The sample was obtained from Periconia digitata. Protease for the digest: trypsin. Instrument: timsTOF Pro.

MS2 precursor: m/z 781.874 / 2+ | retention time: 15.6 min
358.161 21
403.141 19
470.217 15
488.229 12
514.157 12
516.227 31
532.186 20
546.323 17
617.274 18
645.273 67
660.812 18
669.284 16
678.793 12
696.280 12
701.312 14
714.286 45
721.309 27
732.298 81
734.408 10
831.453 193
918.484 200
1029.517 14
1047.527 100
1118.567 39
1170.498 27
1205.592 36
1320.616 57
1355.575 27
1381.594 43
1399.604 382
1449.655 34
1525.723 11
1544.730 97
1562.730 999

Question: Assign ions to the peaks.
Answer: 358.161 = b3, 403.141 = int. EDSA, 488.229 = a5, 516.227 = b5, 546.323 = y6, 617.274 = a6, 645.273 = b6, 660.812 = y14(2+), 714.286 = b7-H2O, 732.298 = b7, 734.408 = y8, 831.453 = y9, 918.484 = y10, 1029.517 = y11-H2O, 1047.527 = y11, 1118.567 = y12, 1205.592 = y13, 1320.616 = y14, 1449.655 = y15

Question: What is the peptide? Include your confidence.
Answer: IEDSAESPTSAGLSAK, probability 99%